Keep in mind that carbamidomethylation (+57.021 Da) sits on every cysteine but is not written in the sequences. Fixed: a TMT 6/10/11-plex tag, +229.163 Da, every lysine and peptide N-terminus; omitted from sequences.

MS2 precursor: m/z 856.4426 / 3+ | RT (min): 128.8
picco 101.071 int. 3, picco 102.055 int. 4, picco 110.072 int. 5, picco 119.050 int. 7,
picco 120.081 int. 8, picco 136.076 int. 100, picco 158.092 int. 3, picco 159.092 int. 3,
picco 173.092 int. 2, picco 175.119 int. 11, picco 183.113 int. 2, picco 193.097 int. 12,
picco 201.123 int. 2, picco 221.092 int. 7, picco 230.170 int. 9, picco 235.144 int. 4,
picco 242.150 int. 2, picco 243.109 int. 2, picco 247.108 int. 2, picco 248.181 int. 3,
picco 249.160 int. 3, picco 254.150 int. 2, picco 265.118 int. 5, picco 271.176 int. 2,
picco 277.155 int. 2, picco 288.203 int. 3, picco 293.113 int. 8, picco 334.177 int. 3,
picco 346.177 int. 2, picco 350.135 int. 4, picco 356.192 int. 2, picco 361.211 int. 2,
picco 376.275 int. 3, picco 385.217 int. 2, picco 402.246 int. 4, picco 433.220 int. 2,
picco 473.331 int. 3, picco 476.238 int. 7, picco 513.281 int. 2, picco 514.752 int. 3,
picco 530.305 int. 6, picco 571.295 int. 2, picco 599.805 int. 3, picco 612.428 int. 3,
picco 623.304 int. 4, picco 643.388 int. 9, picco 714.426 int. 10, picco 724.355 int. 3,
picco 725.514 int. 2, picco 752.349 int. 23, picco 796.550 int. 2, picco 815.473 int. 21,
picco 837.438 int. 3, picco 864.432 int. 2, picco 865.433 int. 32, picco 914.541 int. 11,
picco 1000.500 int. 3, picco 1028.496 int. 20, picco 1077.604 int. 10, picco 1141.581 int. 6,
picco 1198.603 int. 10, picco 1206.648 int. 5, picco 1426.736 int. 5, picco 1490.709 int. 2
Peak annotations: 101.071 (imm. Q); 102.055 (imm. E); 120.081 (imm. F); 136.076 (imm. Y); 158.092 (y1-17); 173.092 (internal TA); 175.119 (y1); 183.113 (internal VT-18); 193.097 (internal GY-28); 201.123 (internal VT); 221.092 (internal GY); 230.170 (tag ion); 242.150 (internal LQ); 243.109 (internal QN); 249.160 (internal LY-28); 265.118 (internal YE-28); 271.176 (y2-17); 277.155 (internal LY); 288.203 (y2); 293.113 (internal YE); 334.177 (internal YLG); 350.135 (internal GYE); 356.192 (internal LQN); 361.211 (b1); 385.217 (y3-17); 402.246 (y3); 476.238 (b2); 513.281 (y4-17); 530.305 (y4); 623.304 (b3); 643.388 (y5); 714.426 (y6); 724.355 (a4); 752.349 (b4); 815.473 (y7); 837.438 (a5); 865.433 (b5); 914.541 (y8); 1000.500 (a6); 1028.496 (b6); 1077.604 (y9); 1141.581 (b7); 1198.603 (b8); 1206.648 (y10); 1426.736 (y12); 1490.709 (b10)
Proposed peptides:
1. MDFELYLGYEYVTALQNLR: very strong
Molecular formula: C116[13C]4H180N25[15N]O34S
Calculated monoisotopic mass: 2566.2981 Da
Bond coverage: 18 of 18
From protein: Serotransferrin (TF, Q29443)
Residues: 332-350
Precursor neutral mass: 2566.306 Da
Residues the ladder does not order: none

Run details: Organism: Bos taurus. Naturally occurring bovine mastitis was studied by quantifying milk and serum proteome changes in healthy cows, cows with subclinical mastitis and cows with clinical mastitis. Samples from individual cows were TMT sixplex labelled together with a pooled internal standard and analysed by shotgun LC-MS/MS; these runs are the serum sets. Experimental condition: material: serum. Peptides were generated by digestion with trypsin. Run on Q Exactive.